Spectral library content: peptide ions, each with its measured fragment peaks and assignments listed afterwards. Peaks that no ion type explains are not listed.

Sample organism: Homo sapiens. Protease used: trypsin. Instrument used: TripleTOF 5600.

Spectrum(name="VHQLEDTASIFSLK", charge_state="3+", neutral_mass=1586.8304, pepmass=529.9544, peaks={
    84.043: (20, "immonium E-H2O"),
    86.094: (34, "immonium L/I"),
    120.080: (25, "immonium F"),
    129.101: (15, "y1-H2O"),
    237.132: (27, "b2"),
    260.192: (26, "y2"),
    365.195: (42, "b3"),
    412.202: (14, "b7^2"),
    438.718: (15, "b8-H2O^2"),
    478.278: (30, "b4"),
    494.298: (23, "y4"),
    607.381: (13, "y5"),
    694.408: (100, "y6"),
    722.337: (36, "b6"),
    765.454: (39, "y7"),
    805.375: (31, "b7-H2O"),
    894.422: (15, "b8")
})
Chance of being right: 99%

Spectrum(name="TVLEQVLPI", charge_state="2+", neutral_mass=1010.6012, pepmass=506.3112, peaks={
    86.094: (6, "immonium L/I"),
    173.126: (12, "a2"),
    213.161: (2, "VL internal"),
    228.134: (5, "QV internal"),
    229.153: (100, "y2"),
    243.137: (5, "LE internal"),
    258.108: (7, "EQ internal"),
    296.192: (2, "b3-H2O"),
    314.215: (5, "b3"),
    342.243: (2, "y3"),
    371.196: (14, "LEQ internal"),
    425.249: (5, "b4-H2O"),
    443.254: (8, "b4"),
    553.304: (7, "b5-H2O"),
    571.310: (11, "b5"),
    652.372: (15, "b6-H2O"),
    670.365: (5, "b6"),
    765.440: (6, "b7-H2O"),
    783.473: (5, "b7")
})
Chance of being right: 99%